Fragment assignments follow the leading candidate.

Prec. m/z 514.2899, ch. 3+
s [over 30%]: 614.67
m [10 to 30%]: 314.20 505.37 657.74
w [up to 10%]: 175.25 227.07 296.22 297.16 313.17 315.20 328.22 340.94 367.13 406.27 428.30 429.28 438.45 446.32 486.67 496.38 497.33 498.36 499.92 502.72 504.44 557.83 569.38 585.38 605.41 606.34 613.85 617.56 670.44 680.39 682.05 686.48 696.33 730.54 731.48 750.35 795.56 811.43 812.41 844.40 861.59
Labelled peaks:
y2 +YK[Label:2H(4)] 314.20
y5 +HND 680.39
y6 +M 811.43
b4 504.44
b5 +L 617.56
b6 +L 730.54
b7 +M 861.59
b8 2+ +H 499.92
b10 2+ +ND 614.67
y2-H2O 296.22
b6 13C 731.48
y6 13C 812.41
Candidate peptides:
- R[Label:13C(6)]LVELLMHNDYK[Label:2H(4)]	high
Modifications: a heavy SILAC label on R1 and a SILAC label on K12
Calculated mass: 1539.8477 Da
Precursor error: +0.1 ppm
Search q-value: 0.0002
Observed mass: 1539.848 Da
Order taken from the database: R1-E4, N9-D10, Y11-K12

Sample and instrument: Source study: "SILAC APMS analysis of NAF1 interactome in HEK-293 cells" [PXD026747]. Species of origin: Homo sapiens. The sample: strain: Flp-In T-REx 293; material: cells; time: 3 h induction. The sample was digested using trypsin. The data come from LTQ Orbitrap Elite. Fragment m/z values are accurate only to about 0.5.